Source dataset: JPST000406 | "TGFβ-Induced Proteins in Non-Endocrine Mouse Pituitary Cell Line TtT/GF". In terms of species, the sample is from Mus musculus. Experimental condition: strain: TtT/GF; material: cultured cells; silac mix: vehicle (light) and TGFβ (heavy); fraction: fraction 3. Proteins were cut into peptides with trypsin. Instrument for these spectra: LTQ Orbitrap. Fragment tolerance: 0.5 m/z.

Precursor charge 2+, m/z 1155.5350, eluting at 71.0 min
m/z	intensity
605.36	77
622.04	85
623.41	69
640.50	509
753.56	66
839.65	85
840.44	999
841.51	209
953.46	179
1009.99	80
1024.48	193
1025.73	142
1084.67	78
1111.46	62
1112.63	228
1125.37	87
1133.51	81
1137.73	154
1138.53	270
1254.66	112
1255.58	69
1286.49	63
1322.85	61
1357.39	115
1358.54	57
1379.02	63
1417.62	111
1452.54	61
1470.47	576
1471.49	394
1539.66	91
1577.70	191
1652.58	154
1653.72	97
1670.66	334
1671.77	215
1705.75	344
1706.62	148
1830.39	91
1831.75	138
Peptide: YEQAIQC[+57.0215]YTEAISLC[+57.0215]PTEK[+6.0201]
Est. probability: 99%
Mods: carbamidomethylation on C7, carbamidomethylation on C15 and a heavy SILAC label on K19
Chemical formula: C93[13C]6H154N24O35S2
Intensity explained: 75%
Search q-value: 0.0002
Order not shown by the fragments: Y1-I5, T9-E10, C15-K19
Identified fragments: {"605.36": "b5", "623.41": "y5-17", "640.50": "y5", "753.56": "y6", "840.44": "y7", "841.51": "y7 iso1", "953.46": "y8", "1024.48": "y9", "1254.66": "y11", "1255.58": "y11 iso1", "1286.49": "b10", "1357.39": "b11", "1358.54": "b11 iso1", "1417.62": "y12", "1452.54": "b12-18", "1470.47": "b12", "1471.49": "b12 iso1", "1539.66": "b13-18", "1577.70": "y13", "1652.58": "b14-18", "1670.66": "b14", "1671.77": "b14 iso1", "1705.75": "y14", "1706.62": "y14 iso1"}